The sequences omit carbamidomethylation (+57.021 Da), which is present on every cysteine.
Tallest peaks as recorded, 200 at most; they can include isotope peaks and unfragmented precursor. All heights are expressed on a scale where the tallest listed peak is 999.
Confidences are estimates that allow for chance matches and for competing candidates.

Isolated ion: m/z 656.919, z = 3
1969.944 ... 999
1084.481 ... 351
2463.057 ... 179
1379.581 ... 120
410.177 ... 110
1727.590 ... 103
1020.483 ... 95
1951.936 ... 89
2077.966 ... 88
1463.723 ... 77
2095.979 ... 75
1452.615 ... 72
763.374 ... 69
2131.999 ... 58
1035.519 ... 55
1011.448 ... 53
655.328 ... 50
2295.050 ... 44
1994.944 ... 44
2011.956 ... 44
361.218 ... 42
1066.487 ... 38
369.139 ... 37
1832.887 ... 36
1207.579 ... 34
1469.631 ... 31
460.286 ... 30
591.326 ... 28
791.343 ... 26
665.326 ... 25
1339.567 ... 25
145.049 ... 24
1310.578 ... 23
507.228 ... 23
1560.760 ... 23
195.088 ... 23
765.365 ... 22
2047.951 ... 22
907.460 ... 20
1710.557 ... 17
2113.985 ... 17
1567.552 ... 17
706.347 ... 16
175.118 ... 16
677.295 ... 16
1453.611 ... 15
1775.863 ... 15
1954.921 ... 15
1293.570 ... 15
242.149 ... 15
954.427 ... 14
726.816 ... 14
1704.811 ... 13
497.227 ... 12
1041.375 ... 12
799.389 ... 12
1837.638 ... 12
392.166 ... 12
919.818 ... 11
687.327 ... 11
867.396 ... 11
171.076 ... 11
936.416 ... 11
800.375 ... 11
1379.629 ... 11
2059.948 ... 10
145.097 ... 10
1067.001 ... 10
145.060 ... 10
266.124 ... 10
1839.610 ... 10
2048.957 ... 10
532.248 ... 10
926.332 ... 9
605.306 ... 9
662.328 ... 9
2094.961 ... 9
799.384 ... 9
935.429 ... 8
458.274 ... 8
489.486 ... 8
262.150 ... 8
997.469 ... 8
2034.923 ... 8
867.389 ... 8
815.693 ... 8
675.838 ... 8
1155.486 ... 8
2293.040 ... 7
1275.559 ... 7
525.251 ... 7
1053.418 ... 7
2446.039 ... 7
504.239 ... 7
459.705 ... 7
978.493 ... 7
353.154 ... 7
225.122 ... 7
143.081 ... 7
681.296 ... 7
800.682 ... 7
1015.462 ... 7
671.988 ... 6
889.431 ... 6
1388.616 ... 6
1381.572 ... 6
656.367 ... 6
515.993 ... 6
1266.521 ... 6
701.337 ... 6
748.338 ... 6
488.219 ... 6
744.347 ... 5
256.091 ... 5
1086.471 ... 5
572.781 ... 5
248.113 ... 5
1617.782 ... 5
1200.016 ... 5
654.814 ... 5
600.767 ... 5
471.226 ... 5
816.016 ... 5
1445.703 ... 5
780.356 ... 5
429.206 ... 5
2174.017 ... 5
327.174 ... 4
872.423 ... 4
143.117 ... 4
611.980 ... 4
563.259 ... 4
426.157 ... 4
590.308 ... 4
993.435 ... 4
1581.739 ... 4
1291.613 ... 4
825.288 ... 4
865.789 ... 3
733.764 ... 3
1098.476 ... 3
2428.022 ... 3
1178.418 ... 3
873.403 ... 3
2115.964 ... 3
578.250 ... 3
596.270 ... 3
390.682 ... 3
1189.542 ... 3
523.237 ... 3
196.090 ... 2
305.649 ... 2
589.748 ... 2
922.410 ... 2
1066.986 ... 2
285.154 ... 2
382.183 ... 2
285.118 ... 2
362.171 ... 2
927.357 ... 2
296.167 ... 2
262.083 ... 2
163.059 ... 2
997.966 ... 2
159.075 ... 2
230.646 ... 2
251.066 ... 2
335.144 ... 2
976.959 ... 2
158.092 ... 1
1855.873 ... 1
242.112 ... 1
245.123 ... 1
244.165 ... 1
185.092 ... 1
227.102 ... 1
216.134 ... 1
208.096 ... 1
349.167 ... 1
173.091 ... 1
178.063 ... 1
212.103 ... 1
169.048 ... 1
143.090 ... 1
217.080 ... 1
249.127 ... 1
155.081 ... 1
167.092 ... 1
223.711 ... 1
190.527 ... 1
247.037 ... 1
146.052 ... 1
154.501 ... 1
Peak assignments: 175.118 is y1 +R | 825.288 is y7 | 1041.375 is y9 +N[+0.9840]T | 1178.418 is y10 +H | 733.764 is y12++ +CQ | 1567.552 is y13 +T | 1727.590 is y14 +C | 242.149 is b2 +LQ | 158.092 is y1-NH3 | 217.080 is y3-NH3++ | 1710.557 is y14-NH3 | 1837.638 is y15-H2O | 919.818 is y15-NH3++ | 225.122 is b2-NH3
Matches: {"LQCTCQHN[+0.9840]TCGGTCDR": 0.35, "something unlisted": 0.65}
Precursor neutral mass: 1967.735 Da

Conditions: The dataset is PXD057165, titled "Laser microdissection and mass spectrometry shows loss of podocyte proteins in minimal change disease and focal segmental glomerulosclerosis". The biological source of the sample is Homo sapiens. Digestion was done with trypsin. MS/MS acquired on Q Exactive.